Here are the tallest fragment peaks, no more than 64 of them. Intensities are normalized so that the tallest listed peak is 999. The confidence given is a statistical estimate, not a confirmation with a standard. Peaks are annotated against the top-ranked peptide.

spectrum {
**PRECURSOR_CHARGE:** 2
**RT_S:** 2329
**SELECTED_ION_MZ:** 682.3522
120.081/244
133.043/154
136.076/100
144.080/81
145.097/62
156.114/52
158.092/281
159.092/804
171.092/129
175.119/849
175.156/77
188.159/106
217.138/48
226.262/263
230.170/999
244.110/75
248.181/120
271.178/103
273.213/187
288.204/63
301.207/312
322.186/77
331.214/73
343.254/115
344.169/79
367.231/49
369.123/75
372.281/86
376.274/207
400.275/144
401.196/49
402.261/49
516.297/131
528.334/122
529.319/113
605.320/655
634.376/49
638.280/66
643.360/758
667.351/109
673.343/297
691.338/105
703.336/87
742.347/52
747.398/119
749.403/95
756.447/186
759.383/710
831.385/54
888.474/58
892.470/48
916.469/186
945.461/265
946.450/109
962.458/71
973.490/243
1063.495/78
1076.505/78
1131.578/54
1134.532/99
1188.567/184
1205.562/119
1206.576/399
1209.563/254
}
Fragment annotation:
mz,ion
175.119,y1
288.204,y2
605.320,y4
962.458,y7
1063.495,y8
301.207,b1
402.261,b2
516.297,b3
759.383,b5
945.461,b6
1076.505,b7
158.092,y1-NH3
271.178,y2-NH3
831.385,y6-NH3
742.347,b5-NH3
273.213,a1
673.343,prec-H2O 2+
159.092,imm W
230.170,whole tag
Best hit: (+229.16)-ATNQDWMLR
Probability: 0.99
Not ruled out: none in contention
Formula: C56[13C]4H95N16[15N]O17S; Theoretical neutral mass: 1362.6917 Da; Matched intensity: 50%; Cleavages seen: 7 of 8; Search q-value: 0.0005; Measured neutral mass: 1362.690 Da; Order not shown by the fragments: Q4-D5

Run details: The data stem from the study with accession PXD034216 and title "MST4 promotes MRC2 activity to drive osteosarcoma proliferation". Source species: Homo sapiens. Sample conditions: strain: SaOS-2; material: osteosarcoma cells; tmt mix: MST4 overexpression and empty vector control, three replicates each. Digested with trypsin. The measurements used Orbitrap Fusion as the mass spectrometer and HCD for fragmentation.